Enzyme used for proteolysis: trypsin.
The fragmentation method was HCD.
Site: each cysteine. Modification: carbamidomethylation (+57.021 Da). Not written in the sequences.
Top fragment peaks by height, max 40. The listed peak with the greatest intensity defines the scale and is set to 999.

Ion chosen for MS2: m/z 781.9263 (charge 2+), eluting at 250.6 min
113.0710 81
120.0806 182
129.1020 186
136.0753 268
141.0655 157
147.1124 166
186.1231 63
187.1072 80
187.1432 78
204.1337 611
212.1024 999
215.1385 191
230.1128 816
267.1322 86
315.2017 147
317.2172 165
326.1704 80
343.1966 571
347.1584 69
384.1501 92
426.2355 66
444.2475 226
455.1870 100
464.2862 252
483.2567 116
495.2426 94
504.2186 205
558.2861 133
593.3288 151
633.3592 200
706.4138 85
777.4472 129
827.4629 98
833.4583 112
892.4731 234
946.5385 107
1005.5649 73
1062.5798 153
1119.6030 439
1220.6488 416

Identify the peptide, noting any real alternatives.
(+43.01)-SVLTGGLDALEFIGK (prob. 99%)

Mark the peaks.
mz,ion
120.08,immonium F
129.10,y1-H2O
147.11,y1
186.12,y2-H2O
187.11,y2-NH3
187.14,int LT-CO
204.13,y2
212.10,b2-H2O
215.14,int LT
230.11,b2
315.20,a3
317.22,y3
343.20,b3
426.24,b4-H2O
444.25,b4
464.29,y4
483.26,b5-H2O
558.29,b6
593.33,y5
706.41,y6
777.45,y7
892.47,y8
1005.56,y9
1062.58,y10
1119.60,y11
1220.65,y12

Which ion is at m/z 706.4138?
m/z 706.4138 represents y6, namely the last 6 residues (LEFIGK), charge 1+.

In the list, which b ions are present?
b2, b3, b4 and b6.

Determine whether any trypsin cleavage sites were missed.
No, none.

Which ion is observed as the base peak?
The peak at m/z 212.1024 is b2-H2O: the first 2 residues (SV), charge 1+ after loss of water.